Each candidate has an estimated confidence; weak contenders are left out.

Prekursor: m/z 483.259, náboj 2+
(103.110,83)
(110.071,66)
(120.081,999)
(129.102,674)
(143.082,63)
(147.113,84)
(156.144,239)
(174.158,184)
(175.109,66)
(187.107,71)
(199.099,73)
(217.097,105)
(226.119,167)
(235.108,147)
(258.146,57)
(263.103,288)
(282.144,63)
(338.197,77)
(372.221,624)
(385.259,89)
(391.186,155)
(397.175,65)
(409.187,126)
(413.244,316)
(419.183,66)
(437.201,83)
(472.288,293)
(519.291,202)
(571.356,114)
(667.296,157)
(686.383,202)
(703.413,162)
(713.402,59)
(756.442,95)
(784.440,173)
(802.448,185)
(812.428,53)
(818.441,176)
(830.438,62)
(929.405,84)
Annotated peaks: 147.113 = y1; 372.221 = y3; 519.291 = y4; 703.413 = y6; 818.441 = y7; 263.103 = b2; 129.102 = y1-H2O; 258.146 = y2-NH3; 686.383 = y6-NH3; 235.108 = a2; 226.119 = internal-PQ; 120.081 = imm F
Ranked matches:
1. FDALFPQK: very strong
PTMs: none; Share of listed intensity explained: 54%; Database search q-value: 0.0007; Measured neutral mass: 964.503 Da

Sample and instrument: Protein cleavage by trypsin.